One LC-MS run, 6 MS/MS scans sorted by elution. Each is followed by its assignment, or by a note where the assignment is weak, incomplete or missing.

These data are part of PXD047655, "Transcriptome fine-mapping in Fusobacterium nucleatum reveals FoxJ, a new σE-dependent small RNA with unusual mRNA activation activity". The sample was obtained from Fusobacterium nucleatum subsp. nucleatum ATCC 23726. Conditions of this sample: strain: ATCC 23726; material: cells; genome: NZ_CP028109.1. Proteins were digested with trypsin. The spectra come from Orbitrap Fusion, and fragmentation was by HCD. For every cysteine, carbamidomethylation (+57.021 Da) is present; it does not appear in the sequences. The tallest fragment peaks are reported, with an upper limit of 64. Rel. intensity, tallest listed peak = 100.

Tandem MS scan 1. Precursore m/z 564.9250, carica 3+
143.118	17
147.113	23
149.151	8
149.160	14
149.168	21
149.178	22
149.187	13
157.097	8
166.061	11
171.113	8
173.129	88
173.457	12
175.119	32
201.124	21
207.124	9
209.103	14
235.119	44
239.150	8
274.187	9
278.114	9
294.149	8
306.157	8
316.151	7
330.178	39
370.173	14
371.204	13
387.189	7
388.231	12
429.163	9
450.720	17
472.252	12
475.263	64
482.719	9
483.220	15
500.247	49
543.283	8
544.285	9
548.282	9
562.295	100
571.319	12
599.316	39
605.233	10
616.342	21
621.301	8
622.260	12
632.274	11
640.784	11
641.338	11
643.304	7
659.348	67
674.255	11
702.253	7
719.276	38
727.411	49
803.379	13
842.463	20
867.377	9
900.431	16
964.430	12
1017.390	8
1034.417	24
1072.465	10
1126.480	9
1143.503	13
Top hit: SLDPHASN(-nh3)DNPSSNVR 0.40 or SLDPHASNDN(-nh3)PSSNVR 0.35
These differ only in where the modification sits.
Labelled peaks, taking the likeliest candidate:
143.118	17 <unassigned>
147.113	23 <unassigned>
149.151	8 <unassigned>
149.160	14 <unassigned>
149.168	21 <unassigned>
149.178	22 <unassigned>
149.187	13 <unassigned>
157.097	8 <unassigned>
166.061	11 <unassigned>
171.113	8 <unassigned>
173.129	88 <a2>
173.457	12 <unassigned>
175.119	32 <y1>
201.124	21 <b2>
207.124	9 <PH-CO internal>
209.103	14 <HA internal>
235.119	44 <PH internal>
239.150	8 <unassigned>
274.187	9 <y2>
278.114	9 <unassigned>
294.149	8 <unassigned>
306.157	8 <PHA internal>
316.151	7 <b3>
330.178	39 <y6++>
370.173	14 <unassigned>
371.204	13 <y3-NH3>
387.189	7 <unassigned>
388.231	12 <y3>
429.163	9 <unassigned>
450.720	17 <unassigned>
472.252	12 <unassigned>
475.263	64 <y4>
482.719	9 <unassigned>
483.220	15 <unassigned>
500.247	49 <unassigned>
543.283	8 <unassigned>
544.285	9 <y5-H2O>
548.282	9 <unassigned>
562.295	100 <y5>
571.319	12 <unassigned>
599.316	39 <unassigned>
605.233	10 <PHASN(-nh3)D internal>
616.342	21 <unassigned>
621.301	8 <b6>
622.260	12 <unassigned>
632.274	11 <y12-NH3++>
640.784	11 <y12++>
641.338	11 <y6-H2O>
643.304	7 <unassigned>
659.348	67 <y6>
674.255	11 <unassigned>
702.253	7 <unassigned>
719.276	38 <unassigned>
727.411	49 <unassigned>
803.379	13 <unassigned>
842.463	20 <unassigned>
867.377	9 <unassigned>
900.431	16 <unassigned>
964.430	12 <unassigned>
1017.390	8 <b10-NH3>
1034.417	24 <b10>
1072.465	10 <y10>
1126.480	9 <y11-NH3>
1143.503	13 <y11>

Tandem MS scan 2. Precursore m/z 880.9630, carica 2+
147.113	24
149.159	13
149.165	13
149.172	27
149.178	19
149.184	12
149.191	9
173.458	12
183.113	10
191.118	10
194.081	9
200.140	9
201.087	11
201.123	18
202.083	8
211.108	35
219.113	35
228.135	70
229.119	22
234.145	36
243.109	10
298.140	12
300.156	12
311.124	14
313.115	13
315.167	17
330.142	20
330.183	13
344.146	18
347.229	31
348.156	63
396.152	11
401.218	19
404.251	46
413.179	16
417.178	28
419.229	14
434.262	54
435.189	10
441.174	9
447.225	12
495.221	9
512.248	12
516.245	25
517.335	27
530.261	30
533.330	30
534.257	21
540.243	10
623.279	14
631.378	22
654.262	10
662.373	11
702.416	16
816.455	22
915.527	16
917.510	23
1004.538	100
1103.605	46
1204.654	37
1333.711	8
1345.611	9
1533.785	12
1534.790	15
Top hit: VQSNQTVSTNANIGSIK 0.99
Labelled peaks:
147.113	24 <y1>
149.159	13 <unassigned>
149.165	13 <unassigned>
149.172	27 <unassigned>
149.178	19 <unassigned>
149.184	12 <unassigned>
149.191	9 <unassigned>
173.458	12 <unassigned>
183.113	10 <TV-H2O internal>
191.118	10 <unassigned>
194.081	9 <unassigned>
200.140	9 <a2>
201.087	11 <unassigned>
201.123	18 <TV internal>
202.083	8 <SN internal>
211.108	35 <b2-NH3>
219.113	35 <unassigned>
228.135	70 <b2>
229.119	22 <unassigned>
234.145	36 <unassigned>
243.109	10 <NQ internal>
298.140	12 <b3-NH3>
300.156	12 <unassigned>
311.124	14 <unassigned>
313.115	13 <unassigned>
315.167	17 <b3>
330.142	20 <QSN internal>
330.183	13 <unassigned>
344.146	18 <unassigned>
347.229	31 <y3>
348.156	63 <unassigned>
396.152	11 <unassigned>
401.218	19 <unassigned>
404.251	46 <y4>
413.179	16 <unassigned>
417.178	28 <unassigned>
419.229	14 <unassigned>
434.262	54 <unassigned>
435.189	10 <unassigned>
441.174	9 <unassigned>
447.225	12 <unassigned>
495.221	9 <unassigned>
512.248	12 <unassigned>
516.245	25 <unassigned>
517.335	27 <y5>
530.261	30 <unassigned>
533.330	30 <unassigned>
534.257	21 <unassigned>
540.243	10 <b5-NH3>
623.279	14 <unassigned>
631.378	22 <y6>
654.262	10 <unassigned>
662.373	11 <unassigned>
702.416	16 <y7>
816.455	22 <y8>
915.527	16 <unassigned>
917.510	23 <y9>
1004.538	100 <y10>
1103.605	46 <y11>
1204.654	37 <y12>
1333.711	8 <unassigned>
1345.611	9 <unassigned>
1533.785	12 <y15>
1534.790	15 <y15 M+1>

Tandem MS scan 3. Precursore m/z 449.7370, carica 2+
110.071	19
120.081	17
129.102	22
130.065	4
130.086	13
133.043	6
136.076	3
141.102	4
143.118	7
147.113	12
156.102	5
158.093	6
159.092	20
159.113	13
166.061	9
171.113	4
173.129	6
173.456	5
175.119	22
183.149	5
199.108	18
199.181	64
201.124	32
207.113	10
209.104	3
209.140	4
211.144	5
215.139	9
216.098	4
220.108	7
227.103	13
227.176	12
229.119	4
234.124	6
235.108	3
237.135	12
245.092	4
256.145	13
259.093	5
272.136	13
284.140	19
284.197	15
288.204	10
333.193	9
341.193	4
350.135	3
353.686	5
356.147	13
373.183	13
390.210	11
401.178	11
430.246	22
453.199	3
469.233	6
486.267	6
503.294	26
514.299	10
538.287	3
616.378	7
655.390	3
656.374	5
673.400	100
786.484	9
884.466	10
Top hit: PEELPWK 0.60
Labelled peaks:
110.071	19 <unassigned>
120.081	17 <unassigned>
129.102	22 <y1-H2O>
130.065	4 <unassigned>
130.086	13 <y1-NH3>
133.043	6 <unassigned>
136.076	3 <unassigned>
141.102	4 <unassigned>
143.118	7 <unassigned>
147.113	12 <y1>
156.102	5 <unassigned>
158.093	6 <unassigned>
159.092	20 <imm W>
159.113	13 <unassigned>
166.061	9 <unassigned>
171.113	4 <unassigned>
173.129	6 <unassigned>
173.456	5 <unassigned>
175.119	22 <unassigned>
183.149	5 <unassigned>
199.108	18 <a2>
199.181	64 <unassigned>
201.124	32 <unassigned>
207.113	10 <unassigned>
209.104	3 <unassigned>
209.140	4 <unassigned>
211.144	5 <unassigned>
215.139	9 <unassigned>
216.098	4 <unassigned>
220.108	7 <unassigned>
227.103	13 <b2>
227.176	12 <unassigned>
229.119	4 <unassigned>
234.124	6 <unassigned>
235.108	3 <unassigned>
237.135	12 <unassigned>
245.092	4 <unassigned>
256.145	13 <unassigned>
259.093	5 <unassigned>
272.136	13 <unassigned>
284.140	19 <unassigned>
284.197	15 <unassigned>
288.204	10 <unassigned>
333.193	9 <y2>
341.193	4 <unassigned>
350.135	3 <unassigned>
353.686	5 <unassigned>
356.147	13 <b3>
373.183	13 <unassigned>
390.210	11 <unassigned>
401.178	11 <unassigned>
430.246	22 <y3>
453.199	3 <unassigned>
469.233	6 <b4>
486.267	6 <unassigned>
503.294	26 <unassigned>
514.299	10 <unassigned>
538.287	3 <unassigned>
616.378	7 <unassigned>
655.390	3 <unassigned>
656.374	5 <unassigned>
673.400	100 <unassigned>
786.484	9 <unassigned>
884.466	10 <unassigned>

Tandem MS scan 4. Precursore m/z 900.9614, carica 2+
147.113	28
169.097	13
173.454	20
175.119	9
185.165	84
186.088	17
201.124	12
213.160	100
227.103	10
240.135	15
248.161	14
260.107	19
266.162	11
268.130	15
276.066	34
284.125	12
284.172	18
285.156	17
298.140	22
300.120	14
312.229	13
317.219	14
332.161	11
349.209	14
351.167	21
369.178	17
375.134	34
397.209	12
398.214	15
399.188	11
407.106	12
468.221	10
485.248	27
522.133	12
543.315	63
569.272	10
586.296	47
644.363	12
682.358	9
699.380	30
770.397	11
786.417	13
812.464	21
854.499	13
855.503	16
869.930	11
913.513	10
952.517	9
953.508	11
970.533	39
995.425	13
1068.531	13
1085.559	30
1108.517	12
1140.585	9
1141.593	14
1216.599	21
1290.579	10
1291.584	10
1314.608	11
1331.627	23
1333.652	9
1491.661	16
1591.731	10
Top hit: QGVTFQN(deam)GNPLTPEAVK 0.70 or QGVTFQNGN(deam)PLTPEAVK 0.10
Labelled peaks, taking the likeliest candidate:
147.113	28 <y1>
169.097	13 <unassigned>
173.454	20 <unassigned>
175.119	9 <unassigned>
185.165	84 <unassigned>
186.088	17 <b2>
201.124	12 <unassigned>
213.160	100 <unassigned>
227.103	10 <unassigned>
240.135	15 <unassigned>
248.161	14 <unassigned>
260.107	19 <unassigned>
266.162	11 <unassigned>
268.130	15 <b3-NH3>
276.066	34 <unassigned>
284.125	12 <unassigned>
284.172	18 <unassigned>
285.156	17 <b3>
298.140	22 <unassigned>
300.120	14 <unassigned>
312.229	13 <unassigned>
317.219	14 <y3>
332.161	11 <unassigned>
349.209	14 <unassigned>
351.167	21 <unassigned>
369.178	17 <b4-NH3>
375.134	34 <unassigned>
397.209	12 <unassigned>
398.214	15 <unassigned>
399.188	11 <unassigned>
407.106	12 <unassigned>
468.221	10 <unassigned>
485.248	27 <unassigned>
522.133	12 <unassigned>
543.315	63 <y5>
569.272	10 <unassigned>
586.296	47 <unassigned>
644.363	12 <y6>
682.358	9 <unassigned>
699.380	30 <unassigned>
770.397	11 <unassigned>
786.417	13 <unassigned>
812.464	21 <unassigned>
854.499	13 <y8>
855.503	16 <unassigned>
869.930	11 <unassigned>
913.513	10 <unassigned>
952.517	9 <unassigned>
953.508	11 <unassigned>
970.533	39 <unassigned>
995.425	13 <unassigned>
1068.531	13 <unassigned>
1085.559	30 <unassigned>
1108.517	12 <unassigned>
1140.585	9 <y11>
1141.593	14 <unassigned>
1216.599	21 <unassigned>
1290.579	10 <unassigned>
1291.584	10 <unassigned>
1314.608	11 <unassigned>
1331.627	23 <unassigned>
1333.652	9 <unassigned>
1491.661	16 <unassigned>
1591.731	10 <unassigned>

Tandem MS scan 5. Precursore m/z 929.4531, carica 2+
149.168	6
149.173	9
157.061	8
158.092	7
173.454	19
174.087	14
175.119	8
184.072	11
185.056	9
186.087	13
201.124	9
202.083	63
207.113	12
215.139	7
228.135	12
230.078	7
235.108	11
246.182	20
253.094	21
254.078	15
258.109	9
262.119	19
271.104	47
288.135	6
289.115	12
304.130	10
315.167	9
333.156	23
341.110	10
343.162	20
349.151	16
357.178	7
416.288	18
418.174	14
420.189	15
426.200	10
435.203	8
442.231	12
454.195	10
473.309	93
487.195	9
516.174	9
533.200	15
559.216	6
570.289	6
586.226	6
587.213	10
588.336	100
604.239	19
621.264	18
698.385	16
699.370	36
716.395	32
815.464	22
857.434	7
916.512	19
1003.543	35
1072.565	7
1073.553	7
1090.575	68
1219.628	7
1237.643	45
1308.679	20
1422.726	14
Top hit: NSSFNAFSSTVQN(deam)GGLVK 0.99
Labelled peaks:
149.168	6 <unassigned>
149.173	9 <unassigned>
157.061	8 <unassigned>
158.092	7 <NA-CO internal>
173.454	19 <unassigned>
174.087	14 <a2>
175.119	8 <unassigned>
184.072	11 <b2-H2O>
185.056	9 <b2-NH3>
186.087	13 <NA internal>
201.124	9 <TV internal>
202.083	63 <b2>
207.113	12 <SF-CO internal>
215.139	7 <unassigned>
228.135	12 <VQ internal>
230.078	7 <N(deam)GG internal>
235.108	11 <SF internal>
246.182	20 <y2>
253.094	21 <unassigned>
254.078	15 <unassigned>
258.109	9 <unassigned>
262.119	19 <FN internal>
271.104	47 <b3-H2O>
288.135	6 <unassigned>
289.115	12 <b3>
304.130	10 <unassigned>
315.167	9 <unassigned>
333.156	23 <FNA internal>
341.110	10 <unassigned>
343.162	20 <VQN(deam) internal>
349.151	16 <SFN internal>
357.178	7 <unassigned>
416.288	18 <y4>
418.174	14 <b4-H2O>
420.189	15 <SFNA internal>
426.200	10 <unassigned>
435.203	8 <unassigned>
442.231	12 <unassigned>
454.195	10 <unassigned>
473.309	93 <y5>
487.195	9 <unassigned>
516.174	9 <unassigned>
533.200	15 <b5-NH3>
559.216	6 <unassigned>
570.289	6 <unassigned>
586.226	6 <unassigned>
587.213	10 <unassigned>
588.336	100 <y6>
604.239	19 <b6-NH3>
621.264	18 <b6>
698.385	16 <unassigned>
699.370	36 <y7-NH3>
716.395	32 <y7>
815.464	22 <y8>
857.434	7 <unassigned>
916.512	19 <y9>
1003.543	35 <y10>
1072.565	7 <y11-H2O>
1073.553	7 <y11-NH3>
1090.575	68 <y11>
1219.628	7 <y12-H2O>
1237.643	45 <y12>
1308.679	20 <y13>
1422.726	14 <y14>

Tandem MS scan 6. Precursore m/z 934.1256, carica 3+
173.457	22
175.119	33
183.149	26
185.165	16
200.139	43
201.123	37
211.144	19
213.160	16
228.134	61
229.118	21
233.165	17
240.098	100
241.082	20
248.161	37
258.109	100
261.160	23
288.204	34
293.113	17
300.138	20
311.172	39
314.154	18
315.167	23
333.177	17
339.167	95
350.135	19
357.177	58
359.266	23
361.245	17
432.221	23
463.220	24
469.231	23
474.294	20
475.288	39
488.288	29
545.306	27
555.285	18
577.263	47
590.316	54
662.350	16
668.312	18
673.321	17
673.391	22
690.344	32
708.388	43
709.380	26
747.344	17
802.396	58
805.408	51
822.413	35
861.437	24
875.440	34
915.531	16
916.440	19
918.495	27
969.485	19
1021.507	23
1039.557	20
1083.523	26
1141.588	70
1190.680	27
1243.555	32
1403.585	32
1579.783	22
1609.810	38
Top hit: EQVMSIVTDSTPLEEPKNPDN(deam)NITK 0.85 or EQVMSIVTDSTPLEEPKNPDNN(deam)ITK 0.05
These differ only in where the modification sits.
Labelled peaks, taking the likeliest candidate:
173.457	22 <unassigned>
175.119	33 <unassigned>
183.149	26 <unassigned>
185.165	16 <unassigned>
200.139	43 <unassigned>
201.123	37 <unassigned>
211.144	19 <unassigned>
213.160	16 <unassigned>
228.134	61 <unassigned>
229.118	21 <unassigned>
233.165	17 <unassigned>
240.098	100 <b2-H2O>
241.082	20 <b2-NH3>
248.161	37 <y2>
258.109	100 <b2>
261.160	23 <unassigned>
288.204	34 <unassigned>
293.113	17 <unassigned>
300.138	20 <unassigned>
311.172	39 <unassigned>
314.154	18 <unassigned>
315.167	23 <unassigned>
333.177	17 <unassigned>
339.167	95 <b3-H2O>
350.135	19 <unassigned>
357.177	58 <b3>
359.266	23 <unassigned>
361.245	17 <y3>
432.221	23 <unassigned>
463.220	24 <unassigned>
469.231	23 <PLEE internal>
474.294	20 <unassigned>
475.288	39 <y4>
488.288	29 <unassigned>
545.306	27 <unassigned>
555.285	18 <unassigned>
577.263	47 <unassigned>
590.316	54 <y5>
662.350	16 <unassigned>
668.312	18 <unassigned>
673.321	17 <unassigned>
673.391	22 <unassigned>
690.344	32 <unassigned>
708.388	43 <unassigned>
709.380	26 <unassigned>
747.344	17 <unassigned>
802.396	58 <y7>
805.408	51 <y14++>
822.413	35 <unassigned>
861.437	24 <unassigned>
875.440	34 <unassigned>
915.531	16 <unassigned>
916.440	19 <y8>
918.495	27 <unassigned>
969.485	19 <unassigned>
1021.507	23 <unassigned>
1039.557	20 <unassigned>
1083.523	26 <unassigned>
1141.588	70 <y10>
1190.680	27 <unassigned>
1243.555	32 <unassigned>
1403.585	32 <unassigned>
1579.783	22 <unassigned>
1609.810	38 <y14>